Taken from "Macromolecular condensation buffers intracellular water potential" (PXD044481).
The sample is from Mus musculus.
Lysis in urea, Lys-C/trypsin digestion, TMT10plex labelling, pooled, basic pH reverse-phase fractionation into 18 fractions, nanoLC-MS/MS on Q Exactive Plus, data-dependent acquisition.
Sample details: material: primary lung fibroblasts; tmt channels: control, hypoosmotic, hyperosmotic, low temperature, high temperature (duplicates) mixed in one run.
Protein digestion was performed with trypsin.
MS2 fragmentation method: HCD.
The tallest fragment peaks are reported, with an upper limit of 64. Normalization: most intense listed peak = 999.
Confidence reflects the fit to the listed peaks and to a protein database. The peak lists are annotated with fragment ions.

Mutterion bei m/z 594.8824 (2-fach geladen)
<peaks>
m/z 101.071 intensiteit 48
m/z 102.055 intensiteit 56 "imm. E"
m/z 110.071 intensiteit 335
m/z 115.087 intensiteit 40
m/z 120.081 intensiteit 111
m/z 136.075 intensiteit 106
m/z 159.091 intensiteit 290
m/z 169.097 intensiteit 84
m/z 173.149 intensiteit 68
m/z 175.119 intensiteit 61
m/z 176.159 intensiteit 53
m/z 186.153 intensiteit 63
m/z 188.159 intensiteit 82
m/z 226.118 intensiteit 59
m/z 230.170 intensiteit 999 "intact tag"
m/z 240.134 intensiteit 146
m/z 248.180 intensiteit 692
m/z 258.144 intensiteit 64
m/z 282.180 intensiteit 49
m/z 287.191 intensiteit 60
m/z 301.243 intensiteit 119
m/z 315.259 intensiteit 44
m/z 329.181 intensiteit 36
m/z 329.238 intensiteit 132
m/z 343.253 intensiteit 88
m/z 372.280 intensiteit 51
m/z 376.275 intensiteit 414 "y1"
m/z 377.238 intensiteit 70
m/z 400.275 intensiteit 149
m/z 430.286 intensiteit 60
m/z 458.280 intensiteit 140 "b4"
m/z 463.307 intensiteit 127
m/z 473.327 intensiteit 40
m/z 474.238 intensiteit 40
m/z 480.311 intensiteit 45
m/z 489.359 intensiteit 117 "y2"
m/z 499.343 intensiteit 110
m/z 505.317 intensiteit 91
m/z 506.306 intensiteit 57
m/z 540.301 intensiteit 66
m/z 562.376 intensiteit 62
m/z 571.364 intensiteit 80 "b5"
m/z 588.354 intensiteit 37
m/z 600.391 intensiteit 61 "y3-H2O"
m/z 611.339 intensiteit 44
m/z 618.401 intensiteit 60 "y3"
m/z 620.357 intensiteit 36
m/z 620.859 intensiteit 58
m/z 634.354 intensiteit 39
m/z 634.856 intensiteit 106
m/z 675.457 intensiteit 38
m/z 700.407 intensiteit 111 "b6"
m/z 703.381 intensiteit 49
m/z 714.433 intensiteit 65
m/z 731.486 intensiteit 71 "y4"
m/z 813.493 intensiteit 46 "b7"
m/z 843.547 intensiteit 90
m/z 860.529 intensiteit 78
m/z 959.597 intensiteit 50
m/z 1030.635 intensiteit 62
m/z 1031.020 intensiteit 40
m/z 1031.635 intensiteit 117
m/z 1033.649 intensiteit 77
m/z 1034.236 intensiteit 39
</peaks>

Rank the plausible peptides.
TLSRIELK(+229.16) - fairly confident, 90%

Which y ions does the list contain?
y1, y2, y3 and y4.

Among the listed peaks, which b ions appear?
b4, b5, b6 and b7.

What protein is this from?
CLIP-associating protein 2 (Clasp2, Q8BRT1), residues 679 to 686.

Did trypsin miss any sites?
It contains 1, located after R4.